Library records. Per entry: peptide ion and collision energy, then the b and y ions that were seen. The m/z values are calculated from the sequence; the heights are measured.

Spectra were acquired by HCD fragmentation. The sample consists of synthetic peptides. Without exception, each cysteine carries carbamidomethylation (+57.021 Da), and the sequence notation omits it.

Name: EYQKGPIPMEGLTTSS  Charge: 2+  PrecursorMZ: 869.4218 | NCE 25
> 106.050 1 [y1]
> 193.082 12 [y2]
> 293.113 4 [b2]
> 294.130 11 [y3]
> 395.177 11 [y4]
> 421.172 10 [b3]
> 549.267 5 [b4]
> 565.283 4 [y6]
> 587.284 2 [b10(2+)]
> 606.288 5 [b5]
> 615.795 8 [b11(2+)]
> 672.337 6 [b12(2+)]
> 694.325 13 [y7]
> 703.341 2 [b6]
> 722.861 6 [b13(2+)]
> 723.369 6 [y14(2+)]
> 773.385 1 [b14(2+)]
> 816.425 78 [b7]
> 816.901 1 [b15(2+)]
> 825.366 2 [y8]
> 913.478 2 [b8]
> 922.419 100 [y9]
> 1035.503 1 [y10]
> 1044.518 6 [b9]
> 1132.555 2 [y11]
> 1173.561 8 [b10]
> 1189.577 8 [y12]
> 1230.582 8 [b11]
> 1317.672 7 [y13]
> 1343.666 17 [b12]
> 1444.714 9 [b13]
> 1445.730 7 [y14]
> 1545.762 1 [b14]

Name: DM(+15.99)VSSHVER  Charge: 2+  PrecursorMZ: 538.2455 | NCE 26
> 175.119 11 [y1]
> 263.070 78 [b2]
> 270.648 1 [y4(2+)]
> 304.162 12 [y2]
> 357.680 5 [y6(2+)]
> 362.138 20 [b3]
> 403.230 10 [y3]
> 407.214 19 [y7(2+)]
> 449.170 6 [b4]
> 480.732 28 [y8(2+)]
> 540.289 18 [y4]
> 627.321 28 [y5]
> 673.261 5 [b6]
> 714.353 100 [y6]
> 772.329 5 [b7]
> 813.421 67 [y7]
> 901.372 8 [b8]

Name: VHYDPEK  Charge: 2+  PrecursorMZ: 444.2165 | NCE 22
> 147.113 21 [y1]
> 237.135 70 [b2]
> 373.208 100 [y3]
> 394.682 61 [y6(2+)]
> 488.235 9 [y4]
> 515.225 73 [b4]
> 651.298 89 [y5]
> 741.320 10 [b6]

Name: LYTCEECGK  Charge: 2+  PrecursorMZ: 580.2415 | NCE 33
> 147.113 13 [y1]
> 204.134 8 [y2]
> 277.155 20 [b2]
> 364.165 34 [y3]
> 442.168 9 [y7(2+)]
> 493.208 14 [y4]
> 622.250 17 [y5]
> 782.281 28 [y6]
> 883.328 100 [y7]
> 1046.392 20 [y8]

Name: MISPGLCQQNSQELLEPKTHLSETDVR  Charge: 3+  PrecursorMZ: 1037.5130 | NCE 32
> 175.119 10 [y1]
> 245.132 19 [b2]
> 274.187 100 [y2]
> 332.164 12 [b3]
> 389.214 2 [y3]
> 478.743 2 [y8(2+)]
> 486.238 4 [b5]
> 490.262 4 [y4]
> 529.267 3 [y9(2+)]
> 593.315 2 [y10(2+)]
> 599.322 3 [b6]
> 619.305 3 [y5]
> 641.841 38 [y11(2+)]
> 706.337 17 [y6]
> 759.353 1 [b7]
> 762.904 4 [y13(2+)]
> 819.421 14 [y7]
> 883.968 3 [y15(2+)]
> 887.411 1 [b8]
> 947.997 2 [y16(2+)]
> 956.480 50 [y8]
> 991.513 11 [y17(2+)]
> 1015.470 1 [b9]
> 1048.535 11 [y18(2+)]
> 1057.527 14 [y9]
> 1112.564 7 [y19(2+)]
> 1176.593 7 [y20(2+)]
> 1185.622 2 [y10]
> 1256.608 23 [y21(2+)]
> 1282.675 43 [y11]
> 1313.151 4 [y22(2+)]
> 1341.661 7 [y23(2+)]
> 1390.188 16 [y24(2+)]
> 1411.718 10 [y12]
> 1433.704 7 [y25(2+)]
> 1524.802 5 [y13]
> 1637.886 2 [y14]